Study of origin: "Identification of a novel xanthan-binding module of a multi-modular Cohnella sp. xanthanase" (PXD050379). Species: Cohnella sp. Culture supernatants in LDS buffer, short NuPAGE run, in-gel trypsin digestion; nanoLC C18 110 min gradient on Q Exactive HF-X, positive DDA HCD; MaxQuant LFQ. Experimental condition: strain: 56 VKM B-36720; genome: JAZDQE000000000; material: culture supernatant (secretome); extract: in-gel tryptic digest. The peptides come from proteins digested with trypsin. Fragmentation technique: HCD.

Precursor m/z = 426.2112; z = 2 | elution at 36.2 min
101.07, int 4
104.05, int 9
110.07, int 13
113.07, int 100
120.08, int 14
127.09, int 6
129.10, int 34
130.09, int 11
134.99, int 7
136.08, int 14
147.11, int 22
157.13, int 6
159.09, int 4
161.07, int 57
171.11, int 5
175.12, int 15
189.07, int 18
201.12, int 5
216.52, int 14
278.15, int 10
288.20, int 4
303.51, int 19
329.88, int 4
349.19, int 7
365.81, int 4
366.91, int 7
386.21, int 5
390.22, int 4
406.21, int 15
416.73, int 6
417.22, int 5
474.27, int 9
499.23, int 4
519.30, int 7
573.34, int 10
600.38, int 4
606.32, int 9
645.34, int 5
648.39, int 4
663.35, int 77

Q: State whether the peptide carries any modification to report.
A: No, none to report.

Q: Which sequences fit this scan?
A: {"GMGSIGAMK": "99%"}

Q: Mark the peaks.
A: {"104.05": "imm. M", "129.10": "y1-H2O", "130.09": "y1-NH3", "147.11": "y1", "161.07": "a2", "171.11": "int. IG", "189.07": "b2", "201.12": "int. SI", "278.15": "y2", "349.19": "y3", "406.21": "y4", "519.30": "y5", "606.32": "y6", "645.34": "y7-H2O", "663.35": "y7"}

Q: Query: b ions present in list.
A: b2.

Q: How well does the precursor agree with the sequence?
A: That is an error of +4.4 ppm, since the calculated m/z is 426.2093.

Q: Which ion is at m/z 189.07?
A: Ion: b2. m/z: 189.07. Corresponds to the first 2 residues (GM), charge 1+.